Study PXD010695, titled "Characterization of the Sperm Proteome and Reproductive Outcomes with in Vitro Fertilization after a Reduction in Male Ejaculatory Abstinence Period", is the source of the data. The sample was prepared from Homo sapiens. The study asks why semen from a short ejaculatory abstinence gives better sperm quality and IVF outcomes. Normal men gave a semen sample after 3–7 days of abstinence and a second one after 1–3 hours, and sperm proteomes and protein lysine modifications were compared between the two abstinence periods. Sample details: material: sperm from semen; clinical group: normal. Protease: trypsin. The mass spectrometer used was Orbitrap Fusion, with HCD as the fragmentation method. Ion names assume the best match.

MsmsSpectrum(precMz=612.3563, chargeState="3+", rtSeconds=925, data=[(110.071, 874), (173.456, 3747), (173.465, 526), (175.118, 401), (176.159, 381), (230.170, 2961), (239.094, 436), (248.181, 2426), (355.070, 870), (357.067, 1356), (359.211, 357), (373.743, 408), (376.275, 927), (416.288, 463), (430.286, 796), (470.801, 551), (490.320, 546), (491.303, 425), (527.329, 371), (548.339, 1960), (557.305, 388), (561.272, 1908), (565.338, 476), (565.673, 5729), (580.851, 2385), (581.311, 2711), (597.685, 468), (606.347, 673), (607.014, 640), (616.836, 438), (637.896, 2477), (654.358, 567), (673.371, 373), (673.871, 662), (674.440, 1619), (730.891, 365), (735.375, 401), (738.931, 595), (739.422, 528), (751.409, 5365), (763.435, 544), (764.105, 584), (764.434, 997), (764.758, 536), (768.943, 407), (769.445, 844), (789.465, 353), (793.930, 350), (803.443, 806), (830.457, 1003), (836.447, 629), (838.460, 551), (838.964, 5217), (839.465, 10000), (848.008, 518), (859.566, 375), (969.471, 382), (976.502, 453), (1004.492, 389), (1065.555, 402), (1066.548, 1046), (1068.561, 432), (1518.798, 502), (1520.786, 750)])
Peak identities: 230.170 intact tag, 581.311 b6²⁺, 637.896 y7²⁺, 561.272 b3, 674.440 y4, 376.275 y1, 606.347 p-H2O³⁺, 738.931 y9²⁺, 490.320 y2, 616.836 b7²⁺, 673.371 b8²⁺, 359.211 b1, 789.465 y5
Top candidate: (tmt)-ESDQK(tmt)DALNK(tmt) (99%)
PTMs: a TMT 6/10/11-plex tag on the N-terminus, a TMT 6/10/11-plex tag on K5 and a TMT 6/10/11-plex tag on K10; Elemental formula: C70[13C]12H138N17[15N]3O26; Calculated monoisotopic mass: 1834.0405 Da; Precursor mass error: +3.6 ppm; Matched intensity: 21%; From protein: Formin-binding protein 1-like (FNBP1L, Q5T0N5); Species: Homo sapiens; Neutral mass: 1834.047 Da